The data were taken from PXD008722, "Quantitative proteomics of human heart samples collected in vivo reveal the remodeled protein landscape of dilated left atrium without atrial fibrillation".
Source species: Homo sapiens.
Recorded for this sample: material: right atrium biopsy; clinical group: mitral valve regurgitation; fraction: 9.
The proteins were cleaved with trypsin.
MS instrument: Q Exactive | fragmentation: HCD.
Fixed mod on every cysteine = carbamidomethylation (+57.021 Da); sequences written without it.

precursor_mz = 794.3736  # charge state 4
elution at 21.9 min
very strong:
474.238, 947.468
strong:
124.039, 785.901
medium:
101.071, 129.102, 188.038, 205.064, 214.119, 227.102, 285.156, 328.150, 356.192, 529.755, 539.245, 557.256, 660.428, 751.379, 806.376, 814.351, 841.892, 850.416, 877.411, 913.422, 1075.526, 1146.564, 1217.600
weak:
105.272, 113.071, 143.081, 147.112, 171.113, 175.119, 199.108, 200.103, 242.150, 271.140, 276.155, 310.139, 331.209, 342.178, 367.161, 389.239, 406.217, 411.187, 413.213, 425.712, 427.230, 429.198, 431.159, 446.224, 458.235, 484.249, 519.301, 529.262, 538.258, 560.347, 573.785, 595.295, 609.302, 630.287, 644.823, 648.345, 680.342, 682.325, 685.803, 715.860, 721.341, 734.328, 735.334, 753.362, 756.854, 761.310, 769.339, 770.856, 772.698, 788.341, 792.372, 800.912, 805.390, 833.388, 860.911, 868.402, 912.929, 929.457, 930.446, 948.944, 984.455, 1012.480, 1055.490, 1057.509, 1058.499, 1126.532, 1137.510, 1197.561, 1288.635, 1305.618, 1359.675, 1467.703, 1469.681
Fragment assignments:
175.119  y1
458.235  y4
595.295  y5
682.325  y6
753.362  y7
850.416  y8
425.712  y8(2+)
947.468  y9
474.238  y9(2+)
1075.526  y10
1146.564  y11
573.785  y11(2+)
1217.600  y12
609.302  y12(2+)
1288.635  y13
644.823  y13(2+)
1359.675  y14
680.342  y14(2+)
715.860  y15(2+)
751.379  y16(2+)
800.912  y17(2+)
805.390  y24(3+)
205.064  b2
431.159  b4
761.310  b7
833.388  y8-17
929.457  y9-18
930.446  y9-17
1057.509  y10-18
1058.499  y10-17
529.262  y10-18(2+)
529.755  y10-17(2+)
367.161  b4-64
143.081  AA internal
171.113  VA internal
199.108  PE-28 internal
200.103  AQ internal
214.119  AAA internal
227.102  PE internal
242.150  VAA internal
271.140  AAQ internal
285.156  GQV internal
310.139  PET-18 internal
328.150  PET internal
342.178  AAAQ internal
356.192  GQVA internal
429.198  PETT internal
557.256  PETTQ internal
101.071  immonium Q
Top hit: GM(ox)PETTQPDKQCGQVAAAAAAQPPASHGPER (prob. 99%)
PTMs: oxidation on M2
Monoisotopic mass: 3173.4618 Da
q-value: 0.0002
Source protein: BAG family molecular chaperone regulator 3 (BAG3, O95817)
Position in protein: 140-170
Taxon: Homo sapiens
Neutral mass: 3173.465 Da
Order taken from the database: G1-M2, P3-E4, T5-Q7, P8-Q14, G28-E30